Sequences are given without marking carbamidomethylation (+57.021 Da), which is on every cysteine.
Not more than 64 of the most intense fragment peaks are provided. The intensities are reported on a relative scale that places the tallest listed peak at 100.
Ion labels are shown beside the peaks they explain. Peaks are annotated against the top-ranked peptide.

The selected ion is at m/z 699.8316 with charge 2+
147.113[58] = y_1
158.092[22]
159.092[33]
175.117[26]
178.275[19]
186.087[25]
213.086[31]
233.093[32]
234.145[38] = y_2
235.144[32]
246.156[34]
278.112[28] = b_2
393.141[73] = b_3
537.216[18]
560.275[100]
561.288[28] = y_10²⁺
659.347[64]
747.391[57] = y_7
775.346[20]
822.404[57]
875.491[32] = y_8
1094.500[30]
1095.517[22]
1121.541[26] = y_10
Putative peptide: YNDMKGLDDLSK (99%)
Modifications: none; Molecular formula: C59H95N15O22S; Precursor error: -0.7 ppm; Explained intensity: 38%; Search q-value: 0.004

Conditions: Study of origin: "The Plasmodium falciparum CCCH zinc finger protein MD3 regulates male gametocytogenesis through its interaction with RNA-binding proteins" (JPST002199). BioID proximity labelling in gametocytes, streptavidin enrichment of biotinylated proteins, then LC-MS/MS proteomics. Sample conditions: organism: Plasmodium falciparum. Peptides were generated by digestion with trypsin. Frag. method: HCD.